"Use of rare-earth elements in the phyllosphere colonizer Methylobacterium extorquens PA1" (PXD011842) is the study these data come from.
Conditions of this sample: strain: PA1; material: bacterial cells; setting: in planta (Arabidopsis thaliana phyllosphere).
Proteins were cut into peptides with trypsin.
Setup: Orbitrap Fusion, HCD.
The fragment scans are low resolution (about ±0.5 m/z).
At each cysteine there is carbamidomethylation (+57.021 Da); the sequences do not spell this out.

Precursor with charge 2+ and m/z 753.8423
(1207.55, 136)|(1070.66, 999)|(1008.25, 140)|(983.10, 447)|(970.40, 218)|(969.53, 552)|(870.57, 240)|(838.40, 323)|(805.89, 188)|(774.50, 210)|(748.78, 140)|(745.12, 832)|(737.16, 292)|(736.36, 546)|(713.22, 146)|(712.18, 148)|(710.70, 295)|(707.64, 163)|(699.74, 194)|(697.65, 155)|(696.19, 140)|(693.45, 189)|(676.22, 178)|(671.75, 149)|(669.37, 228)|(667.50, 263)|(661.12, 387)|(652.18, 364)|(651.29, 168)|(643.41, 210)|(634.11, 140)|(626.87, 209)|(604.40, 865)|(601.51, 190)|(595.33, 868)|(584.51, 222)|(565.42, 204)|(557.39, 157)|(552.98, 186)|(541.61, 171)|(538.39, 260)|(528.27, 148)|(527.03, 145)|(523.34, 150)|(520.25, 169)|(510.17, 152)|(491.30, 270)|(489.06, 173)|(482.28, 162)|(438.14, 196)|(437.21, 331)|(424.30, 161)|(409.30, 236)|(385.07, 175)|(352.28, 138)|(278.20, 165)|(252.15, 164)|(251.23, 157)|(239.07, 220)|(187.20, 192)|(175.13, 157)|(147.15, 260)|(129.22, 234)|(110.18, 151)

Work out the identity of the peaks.
1070.66 y10
595.33 y11-H2O²⁺
604.40 y11²⁺
745.12 p-H2O²⁺
969.53 y9
661.12 y12²⁺
437.21 b4
838.40 y8
491.30 y5
538.39 b5
147.15 y1
409.30 a4
129.22 y1-H2O
669.37 b6
970.40 y9 M+1
187.20 b2
520.25 b5-H2O
651.29 b6-H2O
278.20 y2
110.18 imm. H
1207.55 y11

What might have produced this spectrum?
* GELHTMSMEGGVMK	99%

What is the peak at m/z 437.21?
At m/z 437.21 the ion is b4, which denotes the first 4 residues (GELH), charge 1+.

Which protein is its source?
Copper chaperone PCu(A)C (BK022_06580, A0A1S1P7X9), residues 75 to 88 (shared; other genes: 2).

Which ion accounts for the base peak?
For m/z 1070.66, the assignment is y10: the last 10 residues (TMSMEGGVMK), charge 1+.